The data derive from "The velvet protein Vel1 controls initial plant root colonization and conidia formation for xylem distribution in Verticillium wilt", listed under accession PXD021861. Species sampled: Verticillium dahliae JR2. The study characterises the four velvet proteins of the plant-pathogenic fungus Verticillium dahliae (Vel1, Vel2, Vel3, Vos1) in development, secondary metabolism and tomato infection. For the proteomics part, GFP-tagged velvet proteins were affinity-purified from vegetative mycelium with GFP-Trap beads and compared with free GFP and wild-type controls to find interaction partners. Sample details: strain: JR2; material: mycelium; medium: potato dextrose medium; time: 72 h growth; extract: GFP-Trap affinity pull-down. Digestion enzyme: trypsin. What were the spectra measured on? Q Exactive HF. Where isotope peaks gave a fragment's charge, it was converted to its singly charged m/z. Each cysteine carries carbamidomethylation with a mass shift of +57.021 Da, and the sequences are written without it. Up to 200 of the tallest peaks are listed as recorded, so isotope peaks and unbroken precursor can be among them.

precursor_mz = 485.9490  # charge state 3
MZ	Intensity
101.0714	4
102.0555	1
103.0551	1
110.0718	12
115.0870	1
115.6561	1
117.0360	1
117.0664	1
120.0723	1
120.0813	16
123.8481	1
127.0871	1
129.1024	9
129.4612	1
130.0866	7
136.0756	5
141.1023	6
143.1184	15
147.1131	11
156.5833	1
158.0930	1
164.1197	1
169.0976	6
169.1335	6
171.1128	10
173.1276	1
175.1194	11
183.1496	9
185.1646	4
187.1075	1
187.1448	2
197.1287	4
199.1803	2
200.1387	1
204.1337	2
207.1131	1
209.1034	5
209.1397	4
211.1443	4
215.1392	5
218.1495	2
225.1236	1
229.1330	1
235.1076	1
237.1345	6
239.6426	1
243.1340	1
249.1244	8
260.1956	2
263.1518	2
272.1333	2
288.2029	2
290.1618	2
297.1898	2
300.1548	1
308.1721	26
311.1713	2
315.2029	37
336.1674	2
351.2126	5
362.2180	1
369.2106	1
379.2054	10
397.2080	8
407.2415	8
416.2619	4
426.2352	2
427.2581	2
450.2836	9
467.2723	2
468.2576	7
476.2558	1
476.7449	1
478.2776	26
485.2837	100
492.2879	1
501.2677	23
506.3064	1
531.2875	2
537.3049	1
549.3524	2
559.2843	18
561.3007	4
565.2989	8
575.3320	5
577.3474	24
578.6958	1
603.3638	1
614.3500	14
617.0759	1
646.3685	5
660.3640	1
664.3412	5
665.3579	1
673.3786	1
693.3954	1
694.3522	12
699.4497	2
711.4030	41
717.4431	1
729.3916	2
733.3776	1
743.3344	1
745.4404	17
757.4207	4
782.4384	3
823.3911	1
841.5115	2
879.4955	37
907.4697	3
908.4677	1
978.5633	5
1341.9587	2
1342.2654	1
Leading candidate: VAVAHVPAPIGEPAK [near certain, 98%]
Mods: none
Molecular formula: C67H110N18O18
Share of listed intensity explained: 58%
Source protein: Mitochondrial DNA replication protein YHM2 (BJF96_g5018, A0A2J8E547)
Residues: 2-16
Precursor neutral mass: 1454.825 Da
Fragment matches:
ion	m/z
y7	711.40
y9	879.50
y3	315.20
internal VAH	308.17
b5	478.28
b6	577.35
y5	501.27
b8	745.44
a2	143.12
y6	614.35
imm H	110.07
y1	147.11
b2	171.11
internal PI-CO	183.15
y1-H2O	129.10
a5	450.28
internal PIGE	397.21
internal VAHV	407.24
internal PAPIGE	565.30
y1-NH3	130.09
internal PA	169.10
internal HV	237.13
internal VP-CO	169.13
internal PA-CO	141.10
internal AH	209.10
y10	978.56
b14-H2O++	646.37
internal PI	211.14
internal HV-CO	209.14
internal VP	197.13
y8	782.44
y2	218.15
y4-H2O	426.24
a6	549.35
y3-H2O	297.19
internal IGE	300.15
imm E	102.06
y7-H2O	693.40
y2-H2O	200.14
b5++	239.64
a8	717.44